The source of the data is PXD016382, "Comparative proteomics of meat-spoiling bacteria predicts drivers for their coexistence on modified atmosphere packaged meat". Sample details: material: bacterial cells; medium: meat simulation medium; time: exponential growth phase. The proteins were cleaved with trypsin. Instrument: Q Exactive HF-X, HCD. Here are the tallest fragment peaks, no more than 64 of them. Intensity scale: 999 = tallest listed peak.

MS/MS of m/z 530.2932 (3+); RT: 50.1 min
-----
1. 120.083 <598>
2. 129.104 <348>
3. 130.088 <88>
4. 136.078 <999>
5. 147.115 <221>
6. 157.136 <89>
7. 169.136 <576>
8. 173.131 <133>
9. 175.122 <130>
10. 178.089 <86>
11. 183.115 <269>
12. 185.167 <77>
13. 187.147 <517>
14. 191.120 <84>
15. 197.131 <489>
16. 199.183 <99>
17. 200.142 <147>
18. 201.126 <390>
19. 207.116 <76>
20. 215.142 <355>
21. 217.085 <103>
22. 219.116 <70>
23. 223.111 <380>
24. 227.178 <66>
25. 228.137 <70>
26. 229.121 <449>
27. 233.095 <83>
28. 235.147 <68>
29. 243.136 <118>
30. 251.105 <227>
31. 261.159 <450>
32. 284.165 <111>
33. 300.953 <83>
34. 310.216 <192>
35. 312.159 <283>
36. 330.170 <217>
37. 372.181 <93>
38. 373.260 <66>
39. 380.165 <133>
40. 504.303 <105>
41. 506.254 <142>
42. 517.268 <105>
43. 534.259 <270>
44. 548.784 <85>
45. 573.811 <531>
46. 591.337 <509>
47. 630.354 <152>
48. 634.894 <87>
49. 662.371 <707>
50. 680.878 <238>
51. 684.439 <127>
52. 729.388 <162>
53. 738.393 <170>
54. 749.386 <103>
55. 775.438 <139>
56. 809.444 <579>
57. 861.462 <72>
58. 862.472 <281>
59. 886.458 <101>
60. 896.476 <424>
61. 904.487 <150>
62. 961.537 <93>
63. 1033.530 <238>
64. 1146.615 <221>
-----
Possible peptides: {"LDTILEELKGTDNK": "99%"}
Modified residues: none
Formula: C68H117N17O26
Theoretical neutral mass: 1587.8356 Da
Observed mass: 1587.858 Da
Assignments: 147.115 -> y1; 261.159 -> y2; 534.259 -> y5; 775.438 -> y7; 904.487 -> y8; 1033.530 -> y9; 517.268 -> y9++; 1146.615 -> y10; 573.811 -> y10++; 630.354 -> y11++; 680.878 -> y12++; 738.393 -> y13++; 229.121 -> b2; 330.170 -> b3; 129.104 -> y1-H2O; 130.088 -> y1-NH3; 729.388 -> y13-H2O++; 312.159 -> b3-H2O; 201.126 -> a2; 372.181 -> internal-LEE
Likely interfering peptide: YSFASMVVR, 2+, precursor 530.27. Ions: 175.122 -> y1; 251.105 -> b2; 373.260 -> y3; 504.303 -> y4; 591.337 -> y5; 662.371 -> y6; 809.444 -> y7; 896.476 -> y8